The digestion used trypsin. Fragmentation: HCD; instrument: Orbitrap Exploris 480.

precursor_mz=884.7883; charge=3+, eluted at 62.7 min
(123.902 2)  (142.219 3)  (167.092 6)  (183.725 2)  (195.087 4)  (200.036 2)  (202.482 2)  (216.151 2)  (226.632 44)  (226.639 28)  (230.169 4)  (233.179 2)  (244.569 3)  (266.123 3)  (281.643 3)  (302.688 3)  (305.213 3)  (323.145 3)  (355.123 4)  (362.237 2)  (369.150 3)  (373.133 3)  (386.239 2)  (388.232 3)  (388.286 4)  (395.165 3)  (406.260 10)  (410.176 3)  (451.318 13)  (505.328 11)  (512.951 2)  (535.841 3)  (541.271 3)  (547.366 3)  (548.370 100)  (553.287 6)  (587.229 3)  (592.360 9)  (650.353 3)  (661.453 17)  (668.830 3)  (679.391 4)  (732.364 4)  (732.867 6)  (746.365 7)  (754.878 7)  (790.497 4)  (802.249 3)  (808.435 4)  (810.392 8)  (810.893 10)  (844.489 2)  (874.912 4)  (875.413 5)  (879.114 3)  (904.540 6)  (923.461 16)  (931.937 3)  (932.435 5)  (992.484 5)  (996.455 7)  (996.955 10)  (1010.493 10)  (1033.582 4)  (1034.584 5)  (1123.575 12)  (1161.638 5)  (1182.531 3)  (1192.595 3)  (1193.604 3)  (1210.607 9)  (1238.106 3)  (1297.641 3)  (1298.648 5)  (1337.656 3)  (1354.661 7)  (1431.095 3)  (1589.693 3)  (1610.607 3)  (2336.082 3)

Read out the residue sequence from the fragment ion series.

The 3+ precursor ion, m/z 884.7883, has neutral mass 2651.343 Da.

y series, read from the C-terminus, beginning at water plus a proton (19.018):
y1 451.318: +432.300 = K(+304.21)
y2 548.370: +97.052 = P
y3 661.453: +113.083 = L/I
y4 790.497: +129.044 = E
y5 904.540: +114.043 = N
y6 1033.582: +129.042 = E
y7 1161.638: +128.056 = Q
Difference between MH+ and the last y ion: 1490.71 = an unassigned stretch

The b ladder begins at 1.007 (a proton) and is read from the N-terminus:
b1 406.260: +405.253 = T with the terminal +304.21
b2 505.328: +99.068 = V
b3 592.360: +87.032 = S
b4 679.391: +87.031 = S
b5 808.435: +129.044 = E
b6 923.461: +115.026 = D
b7 1010.493: +87.032 = S
b8 1123.575: +113.082 = L/I
b9 1210.607: +87.032 = S
b10 1297.641: +87.034 = S
b11 1354.661: +57.020 = G

The complement of y 1161.638 lies 137.06 from b 1354.661: H

The peptide that matches is [TMTpro]-TVSSEDSLSSGHQENELPK[TMTpro], with a calculated mass of 2651.354 Da. Telling L from I takes more than these masses.

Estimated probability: 99%
Ions assigned: int. GH-CO 167.092; int. GH 195.087; int. HQ 266.123; intact tag 305.213; int. GHQ 323.145; int. ENE-H2O 355.123; int. SSGH 369.150; int. ENE 373.133; int. HQE 395.165; b1 406.260; int. SGHQ 410.176; y1 451.318; b2 505.328; y2 548.370; b3 592.360; y3 661.453; b4 679.391; b12^2 746.365; y4 790.497; b5 808.435; b13^2 810.392; b13^2+i 810.893; b14^2 874.912; b14^2+i 875.413; p-NH3^3 879.114; y5 904.540; b6 923.461; b15^2 931.937; b15^2+i 932.435; b7-H2O 992.484; b16^2 996.455; b16^2+i 996.955; b7 1010.493; y6 1033.582; y6+i 1034.584; b8 1123.575; y7 1161.638; b9-H2O 1192.595; b9-H2O+i 1193.604; b9 1210.607; b10 1297.641; b11 1354.661